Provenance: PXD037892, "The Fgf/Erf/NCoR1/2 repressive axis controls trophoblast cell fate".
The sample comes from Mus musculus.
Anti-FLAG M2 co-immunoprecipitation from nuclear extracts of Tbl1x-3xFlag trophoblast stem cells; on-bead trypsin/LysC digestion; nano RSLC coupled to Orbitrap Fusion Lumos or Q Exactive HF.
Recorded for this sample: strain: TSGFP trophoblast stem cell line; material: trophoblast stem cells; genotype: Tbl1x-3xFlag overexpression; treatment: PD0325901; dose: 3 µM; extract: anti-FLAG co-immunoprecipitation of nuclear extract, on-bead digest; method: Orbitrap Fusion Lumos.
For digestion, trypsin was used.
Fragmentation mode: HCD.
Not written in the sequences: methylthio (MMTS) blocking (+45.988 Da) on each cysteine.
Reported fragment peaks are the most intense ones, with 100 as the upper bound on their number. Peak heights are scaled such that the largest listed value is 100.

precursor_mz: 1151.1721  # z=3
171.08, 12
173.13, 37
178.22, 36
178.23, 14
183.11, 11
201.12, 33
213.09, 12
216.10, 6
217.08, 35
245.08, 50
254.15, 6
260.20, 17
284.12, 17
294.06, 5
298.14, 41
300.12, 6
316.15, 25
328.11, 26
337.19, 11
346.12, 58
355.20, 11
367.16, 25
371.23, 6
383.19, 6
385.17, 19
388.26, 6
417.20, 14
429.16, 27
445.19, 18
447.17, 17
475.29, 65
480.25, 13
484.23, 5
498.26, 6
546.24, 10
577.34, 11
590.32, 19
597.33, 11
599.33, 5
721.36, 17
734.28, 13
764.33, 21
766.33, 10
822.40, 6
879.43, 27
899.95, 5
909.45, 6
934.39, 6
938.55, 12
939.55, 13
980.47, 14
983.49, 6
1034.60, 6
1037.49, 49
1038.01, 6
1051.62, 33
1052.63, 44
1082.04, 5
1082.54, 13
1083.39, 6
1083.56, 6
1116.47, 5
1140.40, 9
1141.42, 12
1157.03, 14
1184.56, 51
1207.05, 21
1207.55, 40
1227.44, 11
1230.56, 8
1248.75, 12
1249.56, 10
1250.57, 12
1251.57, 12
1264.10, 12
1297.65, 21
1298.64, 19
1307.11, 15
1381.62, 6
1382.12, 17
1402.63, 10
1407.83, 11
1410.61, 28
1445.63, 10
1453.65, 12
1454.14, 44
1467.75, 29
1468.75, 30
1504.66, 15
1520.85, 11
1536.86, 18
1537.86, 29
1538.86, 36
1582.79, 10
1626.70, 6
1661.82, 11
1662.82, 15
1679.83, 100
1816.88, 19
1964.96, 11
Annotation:
- 173.13: a2
- 183.11: b2-H2O
- 201.12: b2
- 216.10: int(GTG)
- 260.20: y2
- 294.06: int(SGC)
- 298.14: b3-H2O
- 316.15: b3
- 328.11: int(TDE-H2O)
- 346.12: int(TDE)
- 371.23: y3-NH3
- 383.19: int(PDGL)
- 388.26: y3
- 417.20: a4
- 445.19: b4
- 447.17: int(TDET)
- 475.29: y4
- 484.23: int(AQFH)
- 546.24: b5
- 590.32: y5
- 721.36: y6
- 822.40: y7
- 879.43: y8
- 899.95: y17-H2O++
- 980.47: y9
- 1037.49: y10
- 1038.01: y19-NH3++
- 1082.04: y20++
- 1082.54: y20++ isotope
- 1184.56: y11
- 1207.05: y22++
- 1207.55: y22++ isotope
- 1297.65: y12
- 1307.11: y24++
- 1381.62: y25++
- 1382.12: y25++ isotope
- 1453.65: y27++
- 1467.75: y14
- 1468.75: y14 isotope
- 1582.79: y15
- 1661.82: y16-H2O
- 1662.82: y16-NH3
- 1679.83: y16
- 1816.88: y17
Interpretation: VTDETSGCSLTCAQFHPDGLIFGTGTMDSQIK
P(correct): 0.99
Modifications: only the fixed ones | Formula: C144H227N37O51S5 | Monoisotopic mass: 3450.4910 Da | Precursor error: +1.0 ppm | Matched intensity: 52% | Bonds covered: 23 of 31 | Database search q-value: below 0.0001 | Protein: Pre-mRNA-processing factor 19 (Prpf19, Q99KP6) | Residues: 344-375 | Measured neutral mass: 3450.494 Da